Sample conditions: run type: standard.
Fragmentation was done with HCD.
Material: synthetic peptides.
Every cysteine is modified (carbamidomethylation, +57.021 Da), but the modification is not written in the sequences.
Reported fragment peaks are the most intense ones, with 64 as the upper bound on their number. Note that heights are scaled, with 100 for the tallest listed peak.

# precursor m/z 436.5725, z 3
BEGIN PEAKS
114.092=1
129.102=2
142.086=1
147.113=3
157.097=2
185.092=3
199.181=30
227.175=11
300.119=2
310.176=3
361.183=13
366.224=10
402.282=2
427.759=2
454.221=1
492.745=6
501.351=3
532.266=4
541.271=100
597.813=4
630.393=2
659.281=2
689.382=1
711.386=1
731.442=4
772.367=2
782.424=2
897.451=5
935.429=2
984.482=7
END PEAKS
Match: ILPSDACKIYK [99%]
Elemental formula: C59H98N14O17S
Calculated monoisotopic mass: 1306.6955 Da
Precursor mass error: +0.1 ppm
Matched intensity: 86%
Bond coverage: 8 of 10
Neutral mass: 1306.696 Da
Matched peaks:
y1-H2O 129.102
y1 147.113
int. PS-CO 157.097
int. PS 185.092
a2 199.181
b2 227.175
int. PSD 300.119
y2 310.176
y9+++ 361.183
y8++ 492.745
y9-H2O++ 532.266
y9++ 541.271
y10++ 597.813
int. PSDACK 659.281
y5 711.386
y6 782.424
y7 897.451
y8 984.482